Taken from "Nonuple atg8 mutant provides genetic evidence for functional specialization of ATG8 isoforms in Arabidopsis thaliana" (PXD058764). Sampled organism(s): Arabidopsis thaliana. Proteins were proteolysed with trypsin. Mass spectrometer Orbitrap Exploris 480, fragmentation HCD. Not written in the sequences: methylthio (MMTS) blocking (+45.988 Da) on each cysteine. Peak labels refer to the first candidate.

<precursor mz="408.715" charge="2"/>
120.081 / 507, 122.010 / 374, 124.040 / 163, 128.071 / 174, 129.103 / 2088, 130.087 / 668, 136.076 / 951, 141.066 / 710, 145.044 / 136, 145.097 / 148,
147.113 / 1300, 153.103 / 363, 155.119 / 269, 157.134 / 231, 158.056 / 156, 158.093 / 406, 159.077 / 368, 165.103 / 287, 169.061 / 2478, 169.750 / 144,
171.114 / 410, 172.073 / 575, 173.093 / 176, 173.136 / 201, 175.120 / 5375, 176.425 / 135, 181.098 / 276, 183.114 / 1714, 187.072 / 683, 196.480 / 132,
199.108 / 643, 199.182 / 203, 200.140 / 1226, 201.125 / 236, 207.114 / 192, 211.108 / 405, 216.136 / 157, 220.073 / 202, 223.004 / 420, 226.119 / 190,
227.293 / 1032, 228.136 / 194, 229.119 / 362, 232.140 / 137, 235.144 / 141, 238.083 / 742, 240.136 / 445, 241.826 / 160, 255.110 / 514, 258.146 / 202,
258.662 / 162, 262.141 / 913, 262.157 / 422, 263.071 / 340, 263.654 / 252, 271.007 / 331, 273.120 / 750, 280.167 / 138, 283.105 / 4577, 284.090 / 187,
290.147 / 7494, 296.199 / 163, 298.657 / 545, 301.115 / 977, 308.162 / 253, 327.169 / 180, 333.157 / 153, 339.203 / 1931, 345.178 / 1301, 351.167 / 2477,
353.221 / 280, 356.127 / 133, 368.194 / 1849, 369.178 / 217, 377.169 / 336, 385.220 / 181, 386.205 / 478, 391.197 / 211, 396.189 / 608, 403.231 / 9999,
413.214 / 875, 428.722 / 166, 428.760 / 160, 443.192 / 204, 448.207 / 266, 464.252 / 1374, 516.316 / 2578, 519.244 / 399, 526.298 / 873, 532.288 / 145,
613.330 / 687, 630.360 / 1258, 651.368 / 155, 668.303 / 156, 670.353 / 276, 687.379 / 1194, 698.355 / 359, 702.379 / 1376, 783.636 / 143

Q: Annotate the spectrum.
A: y1 +R 175.12; y2 +D 290.15; y3 +I 403.23; y4 +I 516.32; y4++ 258.66; y5 +N 630.36; y6 +G 687.38; b2 +EG 187.07; b3 +N 301.12; y1-NH3 158.09; y3-H2O 385.22; y3-NH3 386.21; y5-NH3 613.33; y6-NH3 670.35; b2-H2O 169.06; b3-H2O 283.11; b3-NH3 284.09; b4-H2O 396.19; a2 159.08; a3 273.12; GN internal 172.07; NI-CO internal 200.14; ID-CO internal 201.13; NI internal 228.14; ID internal 229.12

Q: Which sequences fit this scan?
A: EGNIIDR (confidence 0.99)

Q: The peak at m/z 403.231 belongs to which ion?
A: m/z 403.231 corresponds to y3, i.e. the last 3 residues (IDR), charge 1+.

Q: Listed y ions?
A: y1, y2, y3, y4, y5 and y6.

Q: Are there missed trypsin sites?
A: No missed cleavages.